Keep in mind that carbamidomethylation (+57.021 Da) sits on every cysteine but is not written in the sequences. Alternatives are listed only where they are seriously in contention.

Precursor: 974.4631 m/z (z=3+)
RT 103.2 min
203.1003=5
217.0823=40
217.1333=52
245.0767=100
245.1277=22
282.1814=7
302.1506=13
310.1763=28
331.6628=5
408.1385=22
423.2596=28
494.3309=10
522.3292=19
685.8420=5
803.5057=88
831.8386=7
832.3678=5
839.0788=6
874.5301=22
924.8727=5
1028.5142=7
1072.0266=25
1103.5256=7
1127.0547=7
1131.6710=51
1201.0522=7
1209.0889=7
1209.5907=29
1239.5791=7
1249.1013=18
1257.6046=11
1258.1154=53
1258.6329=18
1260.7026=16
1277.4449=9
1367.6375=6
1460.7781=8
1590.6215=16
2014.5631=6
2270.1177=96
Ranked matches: {"DEYPFGASSDVALAEAEGVTAPAIVLYK + a calcium ion in place of two protons (+37.947 Da) (site open)": "highly likely"}
Peak labels:
m/z 310.1763: y2
m/z 423.2596: y3
m/z 522.3292: y4
m/z 803.5057: y7
m/z 874.5301: y8
m/z 1131.6710: y11
m/z 1260.7026: y12
m/z 1460.7781: y14
m/z 2270.1177: y23
m/z 1209.0889: y24^2
m/z 1257.6046: y25^2
m/z 245.0767: b2
m/z 408.1385: b3
m/z 1277.4449: b12
m/z 1590.6215: b15
m/z 1127.0547: y23-NH3^2
m/z 1249.1013: y25-NH3^2
m/z 217.0823: a2
m/z 217.1333: int. PF-CO
m/z 245.1277: int. PF
m/z 282.1814: int. PAI
m/z 302.1506: int. PFG
m/z 494.3309: int. PAIVL

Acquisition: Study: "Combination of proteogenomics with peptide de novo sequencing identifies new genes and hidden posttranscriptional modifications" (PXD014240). The sample material stems from Sordaria macrospora. Sample conditions: strain: R19027 (wild type); genotype: wild type; genome: PRJNA391581; material: mycelium; time: 7 days; medium: BMM liquid medium; method: trypsin digestion, pH 8. Digestion protease: trypsin.